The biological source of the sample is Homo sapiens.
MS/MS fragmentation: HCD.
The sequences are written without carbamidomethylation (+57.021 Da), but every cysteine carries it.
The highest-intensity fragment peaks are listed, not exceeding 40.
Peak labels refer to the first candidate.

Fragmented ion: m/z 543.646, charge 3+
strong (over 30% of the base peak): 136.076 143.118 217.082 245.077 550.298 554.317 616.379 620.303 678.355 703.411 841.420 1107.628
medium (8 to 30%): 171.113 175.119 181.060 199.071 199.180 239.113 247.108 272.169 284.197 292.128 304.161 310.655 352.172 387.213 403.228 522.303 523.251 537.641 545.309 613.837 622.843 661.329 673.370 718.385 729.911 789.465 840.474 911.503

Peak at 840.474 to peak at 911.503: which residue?
Between the peaks lies a gap of 71.029, matching alanine (A), for which the residue mass is 71.037.

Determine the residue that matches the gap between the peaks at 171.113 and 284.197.
The separation is 113.084, consistent with leucine or isoleucine (L/I) at residue mass 113.084.

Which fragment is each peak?
y1 = 175.119; y6 = 616.379; y7 = 703.411; y8 = 840.474; y9 = 911.503; y11 = 1107.628; y11++ = 554.317; y12++ = 622.843; y13++ = 673.370; y14++ = 729.911; b2 = 171.113; b3 = 284.197; b5 = 522.303; b8 = 789.465; y11-H2O++ = 545.309; y12-H2O++ = 613.837; a2 = 143.118; precursor-H2O+++ = 537.641; int. TH = 239.113

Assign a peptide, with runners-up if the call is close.
GLLTHPVAHSGASILR, very high

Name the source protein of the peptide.
Folylpolyglutamate synthase, mitochondrial (FPGS, Q05932), residues 543 to 558.

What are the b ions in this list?
b2, b3, b5 and b8.